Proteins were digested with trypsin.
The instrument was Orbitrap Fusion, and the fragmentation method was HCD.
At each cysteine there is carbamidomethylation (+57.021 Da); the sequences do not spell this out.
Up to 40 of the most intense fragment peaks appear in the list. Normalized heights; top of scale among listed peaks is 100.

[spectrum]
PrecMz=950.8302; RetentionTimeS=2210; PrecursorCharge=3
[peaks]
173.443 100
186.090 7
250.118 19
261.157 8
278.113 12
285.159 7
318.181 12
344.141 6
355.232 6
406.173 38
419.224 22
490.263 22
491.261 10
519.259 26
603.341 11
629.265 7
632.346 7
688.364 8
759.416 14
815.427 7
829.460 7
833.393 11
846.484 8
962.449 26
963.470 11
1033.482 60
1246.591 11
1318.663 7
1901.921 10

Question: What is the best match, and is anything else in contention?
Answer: NYQLLTLKPMIFAANVAEDDLATGNK
Confidence: very strong

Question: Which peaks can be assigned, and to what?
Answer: a2+ (250.118); y2+ (261.157); b2+ (278.113); internal ANV (285.159); y3+ (318.181); internal QLL (355.232); b3+ (406.173); y4+ (419.224); y5+ (490.263); a4+ (491.261); b4+ (519.259); y6+ (603.341); b5+ (632.346); b7-NH3+ (829.460); y8+ (833.393); b7+ (846.484); y9+ (962.449); y10+ (1033.482); y12+ (1246.591)

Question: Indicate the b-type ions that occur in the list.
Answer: b2, b3, b4, b5 and b7.

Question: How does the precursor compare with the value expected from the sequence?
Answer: The theoretical value, m/z 950.8284, yields a relative error of +1.9 ppm.

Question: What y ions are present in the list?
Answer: y2, y3, y4, y5, y6, y8, y9, y10 and y12.